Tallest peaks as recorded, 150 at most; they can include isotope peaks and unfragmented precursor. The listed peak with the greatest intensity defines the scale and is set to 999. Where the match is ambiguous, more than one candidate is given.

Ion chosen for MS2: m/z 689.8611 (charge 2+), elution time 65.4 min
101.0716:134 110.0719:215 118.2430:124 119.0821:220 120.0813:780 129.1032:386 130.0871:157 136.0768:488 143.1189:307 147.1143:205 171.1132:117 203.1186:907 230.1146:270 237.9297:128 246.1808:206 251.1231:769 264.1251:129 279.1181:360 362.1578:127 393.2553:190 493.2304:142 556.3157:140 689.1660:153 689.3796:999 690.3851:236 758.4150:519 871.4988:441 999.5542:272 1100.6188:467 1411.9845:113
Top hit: FMTQITTYFVK (0.99)
Modifications: none | Chemical formula: C66H99N13O17S | Monoisotopic mass: 1377.7003 Da | Share of listed intensity explained: 61% | Bonds covered: 8 of 10 | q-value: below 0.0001 | Protein's organism: Saccharomyces cerevisiae
Explained peaks:
101.0716  immonium Q
120.0813  immonium F
129.1032  y1-H2O+
130.0871  y1-NH3+
136.0768  immonium Y
147.1143  y1+
230.1146  int(TQ)
246.1808  y2+
251.1231  a2+
279.1181  b2+
362.1578  b3-H2O+
393.2553  y3+
556.3157  y4+
758.4150  y6+
871.4988  y7+
999.5542  y8+
1100.6188  y9+

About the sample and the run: Sample source (organism): Saccharomyces cerevisiae. Proteins were cut into peptides with trypsin. Fragmentation | HCD.